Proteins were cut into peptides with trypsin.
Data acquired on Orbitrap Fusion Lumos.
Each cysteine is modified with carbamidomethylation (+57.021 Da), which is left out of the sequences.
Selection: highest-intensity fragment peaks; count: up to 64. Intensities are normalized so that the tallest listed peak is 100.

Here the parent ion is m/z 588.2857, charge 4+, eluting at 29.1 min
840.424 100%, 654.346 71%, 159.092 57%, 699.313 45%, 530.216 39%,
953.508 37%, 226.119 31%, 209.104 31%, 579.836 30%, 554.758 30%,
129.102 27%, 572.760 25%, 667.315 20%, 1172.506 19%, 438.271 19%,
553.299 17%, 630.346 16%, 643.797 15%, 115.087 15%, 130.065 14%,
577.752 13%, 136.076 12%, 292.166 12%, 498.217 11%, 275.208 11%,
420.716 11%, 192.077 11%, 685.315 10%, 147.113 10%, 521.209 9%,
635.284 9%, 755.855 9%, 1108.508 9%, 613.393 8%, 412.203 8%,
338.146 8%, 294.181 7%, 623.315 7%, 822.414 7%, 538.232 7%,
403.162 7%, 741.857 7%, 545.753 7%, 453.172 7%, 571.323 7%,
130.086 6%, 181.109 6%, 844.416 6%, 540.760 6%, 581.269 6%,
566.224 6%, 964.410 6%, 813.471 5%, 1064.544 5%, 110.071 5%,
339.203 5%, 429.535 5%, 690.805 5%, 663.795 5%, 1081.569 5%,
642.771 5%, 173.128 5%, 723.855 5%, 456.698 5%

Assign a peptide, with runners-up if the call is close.
AHEDKPM(ox)SM(ox)LPQIWTDYKK (confidence 0.99)

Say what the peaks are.
147.113 y1 | 275.208 y2 | 438.271 y3 | 553.299 y4 | 654.346 y5 | 840.424 y6 | 420.716 y6++ | 953.508 y7 | 1081.569 y8 | 209.104 b2 | 338.146 b3 | 453.172 b4 | 581.269 b5 | 456.698 b8++ | 530.216 b9++ | 1172.506 b10 | 635.284 b11++ | 699.313 b12++ | 755.855 b13++ | 129.102 y1-H2O | 130.086 y1-NH3 | 822.414 y6-H2O | 412.203 y6-NH3++ | 1064.544 y8-NH3 | 521.209 b9-H2O++ | 1108.508 b10-CH4SO | 577.752 b10-H2O++ | 690.805 b12-NH3++ | 181.109 a2 | 226.119 int(PQ) | 292.166 int(YK) | 339.203 int(LPQ) | 403.162 int(WTD) | 566.224 int(WTDY) | 110.071 imm(H) | 136.076 imm(Y) | 159.092 imm(W)